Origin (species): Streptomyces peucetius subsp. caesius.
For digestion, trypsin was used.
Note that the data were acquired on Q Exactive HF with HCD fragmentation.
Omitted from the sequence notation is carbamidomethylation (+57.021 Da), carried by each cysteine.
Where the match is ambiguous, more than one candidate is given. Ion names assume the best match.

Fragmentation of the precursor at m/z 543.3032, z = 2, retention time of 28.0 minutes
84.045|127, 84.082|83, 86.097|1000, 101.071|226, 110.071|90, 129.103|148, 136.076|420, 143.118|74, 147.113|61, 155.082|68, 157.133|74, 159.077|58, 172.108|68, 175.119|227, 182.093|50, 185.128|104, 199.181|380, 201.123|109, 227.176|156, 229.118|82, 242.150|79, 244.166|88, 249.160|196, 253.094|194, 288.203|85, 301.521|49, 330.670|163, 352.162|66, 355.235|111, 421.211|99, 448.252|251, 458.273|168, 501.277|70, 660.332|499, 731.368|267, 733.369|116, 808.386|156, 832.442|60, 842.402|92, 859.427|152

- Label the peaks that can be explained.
  175.12 (y1 +R); 448.25 (y4 +TAT); 660.33 (y6 +PD); 330.67 (y6(2+)); 731.37 (y7 +A); 859.43 (y8 +Q); 227.18 (b2 +LL); 355.24 (b3 +Q); 842.40 (y8-NH3); 421.21 (y8-H2O(2+)); 199.18 (a2); 242.15 (internal-LQ); 84.05 (immonium Q-NH3); 86.10 (immonium L/I); 101.07 (immonium Q)

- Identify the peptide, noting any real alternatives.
  LLQAPDTATR
Confidence: 0.99

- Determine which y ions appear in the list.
  y1, y4, y6, y7 and y8.

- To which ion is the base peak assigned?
  m/z 86.097 is immonium L/I: the immonium ion of leucine or isoleucine.

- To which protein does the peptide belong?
  LON peptidase substrate-binding domain-containing protein (OGH68_08960, A0ABY6I437), residues 203 to 212.